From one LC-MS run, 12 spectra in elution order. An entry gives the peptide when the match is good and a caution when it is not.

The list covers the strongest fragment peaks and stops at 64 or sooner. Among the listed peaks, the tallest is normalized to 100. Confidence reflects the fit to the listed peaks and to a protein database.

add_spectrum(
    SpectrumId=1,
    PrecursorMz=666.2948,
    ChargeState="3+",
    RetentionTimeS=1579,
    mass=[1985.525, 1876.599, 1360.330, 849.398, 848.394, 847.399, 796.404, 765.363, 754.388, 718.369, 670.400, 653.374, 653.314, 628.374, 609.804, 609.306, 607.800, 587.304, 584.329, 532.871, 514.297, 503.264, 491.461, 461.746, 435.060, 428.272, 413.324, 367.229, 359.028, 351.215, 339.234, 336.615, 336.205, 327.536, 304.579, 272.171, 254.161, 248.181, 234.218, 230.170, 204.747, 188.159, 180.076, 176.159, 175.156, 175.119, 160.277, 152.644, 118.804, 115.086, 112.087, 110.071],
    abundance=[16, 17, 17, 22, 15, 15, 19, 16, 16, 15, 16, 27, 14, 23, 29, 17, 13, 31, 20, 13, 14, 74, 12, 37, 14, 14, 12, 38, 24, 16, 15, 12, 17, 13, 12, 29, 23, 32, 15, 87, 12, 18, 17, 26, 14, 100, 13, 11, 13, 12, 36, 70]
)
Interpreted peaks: y1 at 175.12, y3 at 428.27, b1 at 367.23, b2 at 514.30, b3 at 670.40, b5++ at 461.75, y5-H3PO4 at 584.33, y7-H3PO4 at 796.40, b3-NH3 at 653.37, b6-H3PO4++ at 503.26, b8-H3PO4++ at 609.31, a1 at 339.23, H immonium at 110.07, R-NH3 immonium at 112.09, tag ion at 230.17
Candidate sequences:
1. (+229.16)-HFRHDT(+79.97)PDSS(+79.97)PRR: 0.85
2. (+229.16)-HFRHDT(+79.97)PDS(+79.97)SPRR: 0.15
Mods: a TMT 6/10/11-plex tag on the N-terminus, phosphorylation on T6 and phosphorylation on S10; Monoisotopic mass: 1995.8669 Da; Source protein: BUD13 homolog (BUD13, Q9BRD0); Residues: 118-130

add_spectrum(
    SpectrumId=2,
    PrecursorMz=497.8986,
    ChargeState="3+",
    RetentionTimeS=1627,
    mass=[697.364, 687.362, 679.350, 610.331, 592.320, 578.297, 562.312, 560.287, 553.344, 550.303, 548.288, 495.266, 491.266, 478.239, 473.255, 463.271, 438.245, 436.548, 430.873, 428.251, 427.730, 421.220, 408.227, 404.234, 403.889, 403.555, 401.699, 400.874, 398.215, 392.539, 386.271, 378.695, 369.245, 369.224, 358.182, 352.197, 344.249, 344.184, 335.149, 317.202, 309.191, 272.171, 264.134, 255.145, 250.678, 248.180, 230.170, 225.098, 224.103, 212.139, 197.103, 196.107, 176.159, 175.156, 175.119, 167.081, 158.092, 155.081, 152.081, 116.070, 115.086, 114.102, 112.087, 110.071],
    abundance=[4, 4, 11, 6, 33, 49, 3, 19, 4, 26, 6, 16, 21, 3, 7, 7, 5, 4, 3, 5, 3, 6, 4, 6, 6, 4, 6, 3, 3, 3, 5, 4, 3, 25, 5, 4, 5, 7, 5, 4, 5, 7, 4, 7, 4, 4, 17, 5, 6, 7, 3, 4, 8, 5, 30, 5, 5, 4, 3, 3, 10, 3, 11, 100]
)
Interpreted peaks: y1 at 175.12, y2 at 272.17, y3 at 369.22, b1 at 317.20, b2 at 404.23, b3 at 491.27, b4 at 578.30, b5++ at 358.18, b6++ at 401.70, y1-NH3 at 158.09, y2-NH3 at 255.15, y3-NH3 at 352.20, y4-H3PO4 at 438.25, y5-H3PO4 at 495.27, y6-H3PO4 at 592.32, y7-H3PO4 at 679.35, b3-H2O at 473.26, b4-H2O at 560.29, a3 at 463.27, a4 at 550.30, PG internal at 155.08, SH-CO internal at 197.10, SH internal at 225.10, H immonium at 110.07, R-NH3 immonium at 112.09, tag ion at 230.17
Candidate sequences:
1. (+229.16)-SSSSHSPGS(+79.97)PPR: 0.98
Mods: a TMT 6/10/11-plex tag on the N-terminus and phosphorylation on S9; Monoisotopic mass: 1490.6718 Da; Source protein: Copper-transporting ATPase 2 (ATP7B, P35670); Residues: 340-351

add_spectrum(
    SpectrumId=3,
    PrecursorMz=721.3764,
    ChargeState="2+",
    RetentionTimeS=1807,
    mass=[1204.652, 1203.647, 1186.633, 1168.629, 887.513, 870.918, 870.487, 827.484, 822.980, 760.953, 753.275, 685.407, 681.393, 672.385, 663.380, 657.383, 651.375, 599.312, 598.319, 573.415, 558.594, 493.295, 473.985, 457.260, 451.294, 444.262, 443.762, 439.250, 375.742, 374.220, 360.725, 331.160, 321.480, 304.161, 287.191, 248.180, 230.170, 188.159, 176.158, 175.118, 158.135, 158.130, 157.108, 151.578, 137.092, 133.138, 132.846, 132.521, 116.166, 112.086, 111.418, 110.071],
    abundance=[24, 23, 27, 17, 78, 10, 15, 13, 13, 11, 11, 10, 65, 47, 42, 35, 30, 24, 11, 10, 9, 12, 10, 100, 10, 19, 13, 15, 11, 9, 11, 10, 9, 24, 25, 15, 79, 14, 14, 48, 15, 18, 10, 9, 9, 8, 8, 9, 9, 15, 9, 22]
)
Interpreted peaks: y1 at 175.12, y2 at 304.16, y5 at 887.51, y5++ at 444.26, b1 at 287.19, b2 at 374.22, y1-H2O at 157.11, y5-NH3 at 870.49, b3-H3PO4 at 457.26, precursor-H3PO4++ at 672.39, R-NH3 immonium at 112.09, tag ion at 230.17
Candidate sequences:
1. (+229.16)-GST(+79.97)PK(+229.16)EER: 0.98
Mods: a TMT 6/10/11-plex tag on the N-terminus, phosphorylation on T3 and a TMT 6/10/11-plex tag on K5; Monoisotopic mass: 1440.7380 Da; Source protein: CTD small phosphatase-like protein 2 (CTDSPL2, Q05D32); Residues: 58-65

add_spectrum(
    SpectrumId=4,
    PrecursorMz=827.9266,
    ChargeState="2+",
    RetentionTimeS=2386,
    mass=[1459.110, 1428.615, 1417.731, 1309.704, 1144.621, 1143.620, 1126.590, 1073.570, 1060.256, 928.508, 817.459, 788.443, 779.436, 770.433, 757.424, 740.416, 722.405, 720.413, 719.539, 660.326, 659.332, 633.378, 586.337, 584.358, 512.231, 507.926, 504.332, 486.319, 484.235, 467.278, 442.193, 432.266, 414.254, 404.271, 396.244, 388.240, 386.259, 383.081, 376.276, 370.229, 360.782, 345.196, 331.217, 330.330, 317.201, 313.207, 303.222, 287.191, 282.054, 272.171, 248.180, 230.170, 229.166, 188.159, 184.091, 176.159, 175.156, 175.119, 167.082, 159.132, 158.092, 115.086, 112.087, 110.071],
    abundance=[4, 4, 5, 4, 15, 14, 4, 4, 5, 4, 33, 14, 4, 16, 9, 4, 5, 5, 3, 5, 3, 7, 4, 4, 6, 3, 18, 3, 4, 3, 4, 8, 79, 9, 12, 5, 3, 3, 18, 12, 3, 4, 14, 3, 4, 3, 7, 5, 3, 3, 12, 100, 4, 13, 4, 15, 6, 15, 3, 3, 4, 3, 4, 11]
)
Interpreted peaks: y1 at 376.28, y2 at 504.33, y3 at 633.38, y4 at 720.41, y5 at 817.46, y8 at 1143.62, b1 at 331.22, b2 at 512.23, y8-NH3 at 1126.59, b2-H3PO4 at 414.25, b5-H3PO4 at 740.42, a1 at 303.22, a2 at 484.24, QPSE internal at 442.19, tag ion at 230.17, y8 isotope at 1144.62
Candidate sequences:
1. (+229.16)-TT(+79.97)PTQPSEQK(+229.16): 0.98
Mods: a TMT 6/10/11-plex tag on the N-terminus, phosphorylation on T2 and a TMT 6/10/11-plex tag on K10; Monoisotopic mass: 1653.8381 Da; Source protein: SR-related and CTD-associated factor 4 (SCAF4, O95104); Residues: 236-245

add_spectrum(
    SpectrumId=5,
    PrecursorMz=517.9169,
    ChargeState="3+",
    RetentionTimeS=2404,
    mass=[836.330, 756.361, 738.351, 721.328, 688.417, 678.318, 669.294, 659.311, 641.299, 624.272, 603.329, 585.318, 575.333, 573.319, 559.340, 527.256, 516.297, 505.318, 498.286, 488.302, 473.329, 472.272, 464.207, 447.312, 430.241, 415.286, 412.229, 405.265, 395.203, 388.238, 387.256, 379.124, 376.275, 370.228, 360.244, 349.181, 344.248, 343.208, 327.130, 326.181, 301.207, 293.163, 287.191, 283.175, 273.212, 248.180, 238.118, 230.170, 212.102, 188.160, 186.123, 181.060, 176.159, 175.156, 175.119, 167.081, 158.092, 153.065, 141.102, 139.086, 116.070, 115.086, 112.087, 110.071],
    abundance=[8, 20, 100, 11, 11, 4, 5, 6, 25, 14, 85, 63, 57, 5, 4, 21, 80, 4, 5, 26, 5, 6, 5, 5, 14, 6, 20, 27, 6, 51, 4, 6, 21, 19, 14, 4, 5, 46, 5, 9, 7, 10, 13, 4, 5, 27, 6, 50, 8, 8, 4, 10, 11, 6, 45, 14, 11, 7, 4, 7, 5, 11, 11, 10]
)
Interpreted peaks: y1 at 175.12, y3 at 343.21, y7 at 836.33, b1 at 287.19, b2 at 388.24, b3 at 516.30, b4 at 603.33, y1-NH3 at 158.09, y3-NH3 at 326.18, y4-H3PO4 at 412.23, y5-H3PO4 at 527.26, y6-H3PO4 at 641.30, y7-H3PO4 at 738.35, y11-H2O++ at 624.27, b2-H2O at 370.23, b3-H2O at 498.29, b4-H2O at 585.32, a2 at 360.24, a3 at 488.30, a4 at 575.33, PN internal at 212.10, PND internal at 327.13, R-NH3 immonium at 112.09, tag ion at 230.17
Candidate sequences:
1. (+229.16)-GTQSIPNDS(+79.97)PAR: 0.98
Mods: a TMT 6/10/11-plex tag on the N-terminus and phosphorylation on S9; Monoisotopic mass: 1550.7293 Da; Source protein: Coordinator of PRMT5 and differentiation stimulator (COPRS, Q9NQ92); Residues: 58-69

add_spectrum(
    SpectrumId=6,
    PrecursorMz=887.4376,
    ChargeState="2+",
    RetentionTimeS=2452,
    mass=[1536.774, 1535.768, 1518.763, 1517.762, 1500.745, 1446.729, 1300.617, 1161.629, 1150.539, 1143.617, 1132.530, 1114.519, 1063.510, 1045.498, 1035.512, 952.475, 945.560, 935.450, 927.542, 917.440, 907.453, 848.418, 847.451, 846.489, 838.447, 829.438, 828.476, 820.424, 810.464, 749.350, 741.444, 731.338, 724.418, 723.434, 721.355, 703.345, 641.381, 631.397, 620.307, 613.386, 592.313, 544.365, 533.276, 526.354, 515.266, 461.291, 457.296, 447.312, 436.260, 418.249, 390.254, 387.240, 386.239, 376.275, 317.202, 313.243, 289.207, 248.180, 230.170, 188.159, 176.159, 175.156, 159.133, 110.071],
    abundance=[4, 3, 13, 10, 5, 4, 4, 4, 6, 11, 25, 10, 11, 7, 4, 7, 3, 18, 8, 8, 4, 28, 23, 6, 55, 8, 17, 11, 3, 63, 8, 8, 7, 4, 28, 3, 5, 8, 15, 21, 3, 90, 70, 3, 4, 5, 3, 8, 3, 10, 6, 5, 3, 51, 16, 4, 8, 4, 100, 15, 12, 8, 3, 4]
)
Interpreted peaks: y1 at 376.28, y2 at 447.31, y3 at 544.37, b1 at 317.20, b2 at 418.25, b3 at 533.28, b4 at 620.31, b5 at 749.35, b6 at 848.42, b7 at 935.45, b8 at 1063.51, y3-H2O at 526.35, y4-H3PO4 at 613.39, y5-H3PO4 at 741.44, y6-H3PO4 at 828.48, y7-H3PO4 at 927.54, y9-H3PO4 at 1143.62, b3-H2O at 515.27, b5-H2O at 731.34, b7-H2O at 917.44, b8-H2O at 1045.50, b9-H3PO4 at 1132.53, b11-H3PO4 at 1300.62, a1 at 289.21, a2 at 390.25, a4 at 592.31, a5 at 721.36, a6 at 820.42, a7 at 907.45, a8 at 1035.51, precursor-H3PO4++ at 838.45, tag ion at 230.17
Candidate sequences:
1. (+229.16)-STDSEVSQS(+79.97)PAK(+229.16): 0.99
Mods: a TMT 6/10/11-plex tag on the N-terminus, phosphorylation on S9 and a TMT 6/10/11-plex tag on K12; Monoisotopic mass: 1772.8599 Da; Source protein: CCR4-NOT transcription complex subunit 3 (CNOT3, O75175); Residues: 291-302

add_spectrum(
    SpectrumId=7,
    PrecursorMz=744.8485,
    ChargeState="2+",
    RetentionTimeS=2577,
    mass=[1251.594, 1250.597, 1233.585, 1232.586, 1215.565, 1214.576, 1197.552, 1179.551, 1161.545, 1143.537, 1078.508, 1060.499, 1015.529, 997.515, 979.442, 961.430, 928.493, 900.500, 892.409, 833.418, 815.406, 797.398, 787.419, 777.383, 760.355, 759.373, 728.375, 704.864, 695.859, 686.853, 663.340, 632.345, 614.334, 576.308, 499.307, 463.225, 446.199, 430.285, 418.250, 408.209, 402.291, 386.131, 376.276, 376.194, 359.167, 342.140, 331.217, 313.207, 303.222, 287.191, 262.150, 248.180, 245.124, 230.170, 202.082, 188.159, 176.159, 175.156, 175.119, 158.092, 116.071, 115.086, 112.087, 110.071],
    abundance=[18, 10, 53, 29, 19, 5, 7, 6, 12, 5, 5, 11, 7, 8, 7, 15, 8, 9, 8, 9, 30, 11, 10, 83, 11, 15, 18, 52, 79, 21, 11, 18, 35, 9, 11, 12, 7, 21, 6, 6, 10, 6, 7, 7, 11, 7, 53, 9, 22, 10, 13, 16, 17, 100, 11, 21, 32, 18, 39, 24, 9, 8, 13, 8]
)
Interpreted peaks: y1 at 175.12, y2 at 262.15, y3 at 376.19, y4 at 463.23, y5 at 576.31, y6 at 663.34, y7 at 777.38, y8 at 892.41, b1 at 331.22, b2 at 430.29, y1-NH3 at 158.09, y2-NH3 at 245.12, y3-NH3 at 359.17, y4-NH3 at 446.20, y7-H2O at 759.37, y7-NH3 at 760.36, y9-H3PO4 at 961.43, y10-H3PO4 at 1060.50, b3-H3PO4 at 499.31, b4-H3PO4 at 614.33, b5-H3PO4 at 728.38, b6-H3PO4 at 815.41, b7-H3PO4 at 928.49, b8-H3PO4 at 1015.53, a1 at 303.22, a2 at 402.29, precursor-H3PO4++ at 695.86, NS internal at 202.08, R-NH3 immonium at 112.09, tag ion at 230.17
Candidate sequences:
1. (+229.16)-TVS(+79.97)DNSLSNSR: 0.99
Mods: a TMT 6/10/11-plex tag on the N-terminus and phosphorylation on S3; Monoisotopic mass: 1487.6820 Da; Source protein: Formin-binding protein 1 (FNBP1, Q96RU3); Residues: 294-304

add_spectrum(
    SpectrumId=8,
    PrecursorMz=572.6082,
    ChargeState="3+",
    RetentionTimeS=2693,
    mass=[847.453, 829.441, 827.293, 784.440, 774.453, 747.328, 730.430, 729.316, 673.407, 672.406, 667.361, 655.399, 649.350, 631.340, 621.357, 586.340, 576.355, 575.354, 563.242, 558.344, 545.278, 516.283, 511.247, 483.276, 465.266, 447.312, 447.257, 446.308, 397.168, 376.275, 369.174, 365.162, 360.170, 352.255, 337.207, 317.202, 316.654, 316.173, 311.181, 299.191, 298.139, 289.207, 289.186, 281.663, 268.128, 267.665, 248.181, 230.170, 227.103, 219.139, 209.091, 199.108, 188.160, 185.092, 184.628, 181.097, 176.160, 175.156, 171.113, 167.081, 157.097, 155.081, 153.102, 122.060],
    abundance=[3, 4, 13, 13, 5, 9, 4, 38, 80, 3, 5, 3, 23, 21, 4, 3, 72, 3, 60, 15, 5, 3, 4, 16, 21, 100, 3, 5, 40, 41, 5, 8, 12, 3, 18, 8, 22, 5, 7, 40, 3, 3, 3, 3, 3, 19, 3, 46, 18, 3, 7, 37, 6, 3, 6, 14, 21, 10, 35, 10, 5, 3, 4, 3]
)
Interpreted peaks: y1 at 376.28, y2 at 447.31, y3 at 576.36, y4 at 673.41, y4++ at 337.21, y5 at 774.45, b1 at 397.17, y3-H2O at 558.34, y4-H2O at 655.40, y7-NH3++ at 511.25, b3-H3PO4 at 483.28, b3-H2O at 563.24, b5-H3PO4 at 747.33, b5-H2O at 827.29, a1 at 369.17, PS-CO internal at 157.10, PS-H2O internal at 167.08, PT-CO internal at 171.11, PT-H2O internal at 181.10, PS internal at 185.09, PT internal at 199.11, PE-H2O internal at 209.09, PE internal at 227.10, PEA internal at 298.14, tag ion at 230.17
Candidate sequences:
1. (+229.16)-S(+79.97)PSPS(+79.97)PTPEAK(+229.16): 0.50
2. (+229.16)-S(+79.97)PS(+79.97)PSPTPEAK(+229.16): 0.40
3. (+229.16)-S(+79.97)PSPSPT(+79.97)PEAK(+229.16): 0.05
Source protein: SWI/SNF complex subunit SMARCC2 (SMARCC2, Q8TAQ2); Residues: 302-312

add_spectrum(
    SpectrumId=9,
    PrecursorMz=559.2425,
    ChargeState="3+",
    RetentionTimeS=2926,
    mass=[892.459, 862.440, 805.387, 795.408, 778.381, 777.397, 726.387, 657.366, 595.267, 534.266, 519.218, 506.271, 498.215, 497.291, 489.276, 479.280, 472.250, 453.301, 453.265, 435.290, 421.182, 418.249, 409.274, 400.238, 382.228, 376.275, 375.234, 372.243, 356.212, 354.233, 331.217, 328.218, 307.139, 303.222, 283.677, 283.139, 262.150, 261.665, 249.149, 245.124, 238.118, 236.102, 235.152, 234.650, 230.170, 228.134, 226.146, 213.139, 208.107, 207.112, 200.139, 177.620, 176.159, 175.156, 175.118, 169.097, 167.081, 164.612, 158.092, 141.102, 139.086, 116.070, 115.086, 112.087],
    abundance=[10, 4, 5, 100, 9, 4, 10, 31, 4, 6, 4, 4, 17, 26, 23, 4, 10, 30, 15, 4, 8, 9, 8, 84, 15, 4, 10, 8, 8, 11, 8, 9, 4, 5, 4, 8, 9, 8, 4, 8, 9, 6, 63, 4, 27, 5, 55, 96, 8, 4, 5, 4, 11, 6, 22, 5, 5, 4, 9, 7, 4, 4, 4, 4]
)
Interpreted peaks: y1 at 175.12, y2 at 262.15, y3 at 375.23, y4 at 489.28, y6 at 657.37, b1 at 331.22, b2 at 498.22, b3 at 595.27, y1-NH3 at 158.09, y2-NH3 at 245.12, y4-NH3 at 472.25, y7-H3PO4 at 726.39, b2-H3PO4 at 400.24, b3-H3PO4 at 497.29, a1 at 303.22, PAN internal at 283.14, R-NH3 immonium at 112.09, tag ion at 230.17
Candidate sequences:
1. (+229.16)-TS(+79.97)PPC(+57.02)S(+79.97)PANLSR: 0.99
Mods: a TMT 6/10/11-plex tag on the N-terminus, phosphorylation on S2, carbamidomethylation on C5 and phosphorylation on S6; Monoisotopic mass: 1674.7041 Da; Source protein: Choline-phosphate cytidylyltransferase A (PCYT1A, P49585); Residues: 342-353

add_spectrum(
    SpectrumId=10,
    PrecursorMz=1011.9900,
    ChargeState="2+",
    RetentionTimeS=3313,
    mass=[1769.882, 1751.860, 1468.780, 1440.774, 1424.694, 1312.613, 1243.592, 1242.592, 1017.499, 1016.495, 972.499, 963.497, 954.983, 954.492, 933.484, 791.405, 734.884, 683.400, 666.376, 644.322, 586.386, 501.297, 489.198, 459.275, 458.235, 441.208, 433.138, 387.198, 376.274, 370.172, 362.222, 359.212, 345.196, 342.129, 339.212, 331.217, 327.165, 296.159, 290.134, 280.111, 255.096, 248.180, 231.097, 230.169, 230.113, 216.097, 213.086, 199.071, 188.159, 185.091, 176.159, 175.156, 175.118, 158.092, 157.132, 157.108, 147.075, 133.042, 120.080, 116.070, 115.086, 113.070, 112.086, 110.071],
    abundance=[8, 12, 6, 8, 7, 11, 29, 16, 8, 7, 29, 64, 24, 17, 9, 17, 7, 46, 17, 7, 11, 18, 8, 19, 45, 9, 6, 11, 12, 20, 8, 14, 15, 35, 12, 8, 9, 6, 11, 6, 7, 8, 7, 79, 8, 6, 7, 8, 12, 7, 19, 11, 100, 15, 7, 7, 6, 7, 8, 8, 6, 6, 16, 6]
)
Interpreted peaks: y1 at 175.12, y3 at 387.20, y4 at 458.24, y9 at 1016.50, y11 at 1242.59, b1 at 345.20, b2 at 501.30, y1-H2O at 157.11, y1-NH3 at 158.09, y3-NH3 at 370.17, y4-NH3 at 441.21, y13-H3PO4 at 1424.69, b4-H3PO4 at 683.40, a3 at 586.39, R-NH3 immonium at 112.09, tag ion at 230.17, y9 isotope at 1017.50
Candidate sequences:
1. (+229.16)-DRLS(+79.97)PESQLTEAPDR: 0.99
Mods: a TMT 6/10/11-plex tag on the N-terminus and phosphorylation on S4; Monoisotopic mass: 2021.9622 Da; Source protein: Zinc finger protein Gfi-1 (GFI1, Q99684); Residues: 53-67

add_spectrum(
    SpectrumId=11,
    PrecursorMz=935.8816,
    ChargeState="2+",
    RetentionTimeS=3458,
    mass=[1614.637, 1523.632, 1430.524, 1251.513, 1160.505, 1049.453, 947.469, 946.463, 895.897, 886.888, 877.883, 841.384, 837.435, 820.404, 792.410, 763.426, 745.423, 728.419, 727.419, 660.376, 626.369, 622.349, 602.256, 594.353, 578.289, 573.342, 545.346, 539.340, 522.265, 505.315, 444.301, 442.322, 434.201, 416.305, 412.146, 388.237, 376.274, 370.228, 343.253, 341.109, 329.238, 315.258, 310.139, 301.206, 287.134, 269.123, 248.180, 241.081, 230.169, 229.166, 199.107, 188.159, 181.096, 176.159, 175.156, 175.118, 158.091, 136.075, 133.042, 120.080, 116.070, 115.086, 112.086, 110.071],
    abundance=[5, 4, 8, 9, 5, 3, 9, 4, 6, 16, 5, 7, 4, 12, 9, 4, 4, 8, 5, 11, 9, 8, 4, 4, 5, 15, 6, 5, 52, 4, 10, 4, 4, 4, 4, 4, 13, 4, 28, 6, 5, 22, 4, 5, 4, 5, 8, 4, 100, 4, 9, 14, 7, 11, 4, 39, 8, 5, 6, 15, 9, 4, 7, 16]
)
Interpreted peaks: y1 at 175.12, y4 at 522.27, b1 at 343.25, b2 at 444.30, b3 at 573.34, b4 at 660.38, b5 at 820.40, y1-NH3 at 158.09, y2-NH3 at 287.13, y3-NH3 at 434.20, y12-H3PO4 at 1430.52, b7-H3PO4 at 1049.45, b9-H3PO4 at 1251.51, a1 at 315.26, a2 at 416.31, a3 at 545.35, a5 at 792.41, precursor-H3PO4++ at 886.89, R-NH3 immonium at 112.09, F immonium at 120.08, C(cam) immonium at 133.04, tag ion at 230.17
Candidate sequences:
1. (+229.16)-LTESC(+57.02)C(+57.02)S(+79.97)SDAFER: 0.75
2. (+229.16)-LTESC(+57.02)C(+57.02)SS(+79.97)DAFER: 0.20
Source protein: TATA element modulatory factor (TMF1, P82094); Residues: 313-325

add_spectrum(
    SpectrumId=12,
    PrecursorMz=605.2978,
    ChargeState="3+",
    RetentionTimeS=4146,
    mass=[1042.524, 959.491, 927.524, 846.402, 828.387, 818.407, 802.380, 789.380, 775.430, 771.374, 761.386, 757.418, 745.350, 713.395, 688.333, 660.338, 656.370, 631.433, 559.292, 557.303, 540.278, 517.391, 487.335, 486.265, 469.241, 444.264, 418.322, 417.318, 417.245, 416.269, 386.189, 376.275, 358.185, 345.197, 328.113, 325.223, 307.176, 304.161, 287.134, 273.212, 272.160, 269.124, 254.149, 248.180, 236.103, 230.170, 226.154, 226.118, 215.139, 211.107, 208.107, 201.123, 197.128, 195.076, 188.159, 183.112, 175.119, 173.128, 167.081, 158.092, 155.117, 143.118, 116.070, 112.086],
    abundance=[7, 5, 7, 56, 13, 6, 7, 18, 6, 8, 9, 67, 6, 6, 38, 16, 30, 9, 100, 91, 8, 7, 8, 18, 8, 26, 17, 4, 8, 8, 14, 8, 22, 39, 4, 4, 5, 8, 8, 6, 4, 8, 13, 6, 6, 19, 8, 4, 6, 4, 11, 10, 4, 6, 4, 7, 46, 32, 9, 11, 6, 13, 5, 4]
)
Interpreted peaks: y1 at 175.12, y2 at 304.16, y3 at 417.25, b1 at 345.20, b2 at 444.26, b3 at 559.29, b4 at 688.33, b5 at 789.38, b6 at 846.40, b7 at 959.49, y1-NH3 at 158.09, y2-NH3 at 287.13, y4-H3PO4 at 486.27, y5-H3PO4 at 557.30, y6-H3PO4 at 656.37, y7-H3PO4 at 757.42, y9-H3PO4 at 927.52, b5-H2O at 771.37, b6-H2O at 828.39, b8-H2O at 1042.52, a2 at 416.27, a4 at 660.34, a5 at 761.39, a6 at 818.41, TV-CO internal at 173.13, TV-H2O internal at 183.11, IT-H2O internal at 197.13, TV internal at 201.12, IT internal at 215.14, TGI-H2O internal at 254.15, TGI internal at 272.16, R-NH3 immonium at 112.09, tag ion at 230.17
Candidate sequences:
1. (+229.16)-DVDETGITVAS(+79.97)LER: 0.99
Mods: a TMT 6/10/11-plex tag on the N-terminus and phosphorylation on S11; Monoisotopic mass: 1812.8709 Da; Source protein: Zinc finger CCCH domain-containing protein 15 (ZC3H15, Q8WU90); Residues: 341-354

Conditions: organism=Homo sapiens. Sample details: strain: KKU-213; material: biliary tract cancer cells; extract: IMAC phosphopeptide enrichment. Digested with trypsin. MS instrument: Q Exactive.